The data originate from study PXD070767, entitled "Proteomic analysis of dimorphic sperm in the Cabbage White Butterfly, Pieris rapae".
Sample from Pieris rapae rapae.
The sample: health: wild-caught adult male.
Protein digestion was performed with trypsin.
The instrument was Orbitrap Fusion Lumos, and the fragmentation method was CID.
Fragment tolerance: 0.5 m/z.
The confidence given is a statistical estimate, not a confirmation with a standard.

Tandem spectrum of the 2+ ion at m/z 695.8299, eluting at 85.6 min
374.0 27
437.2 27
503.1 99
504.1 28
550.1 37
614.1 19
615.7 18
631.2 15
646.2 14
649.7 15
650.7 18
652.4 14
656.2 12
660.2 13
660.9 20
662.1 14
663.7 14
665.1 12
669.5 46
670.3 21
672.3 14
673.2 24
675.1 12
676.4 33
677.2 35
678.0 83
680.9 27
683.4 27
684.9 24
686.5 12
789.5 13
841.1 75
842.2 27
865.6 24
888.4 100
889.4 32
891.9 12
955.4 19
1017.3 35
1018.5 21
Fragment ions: 374.0 is y3 | 437.2 is b3 | 503.1 is y4 | 504.1 is y4 13C | 550.1 is b4 | 673.2 is y6 | 841.1 is y8 | 842.2 is y8 13C | 888.4 is b8 | 889.4 is b8 13C | 1017.3 is b9 | 1018.5 is b9 13C
Putative peptide: YIC[Carbamidomethyl]LPAGIEPEE [90%]
Modifications: carbamidomethylation on C3
Elemental formula: C62H95N13O21S
Precursor mass error: -2.4 ppm
Intensity explained: 47%
Backbone bonds with an ion: 5 of 11
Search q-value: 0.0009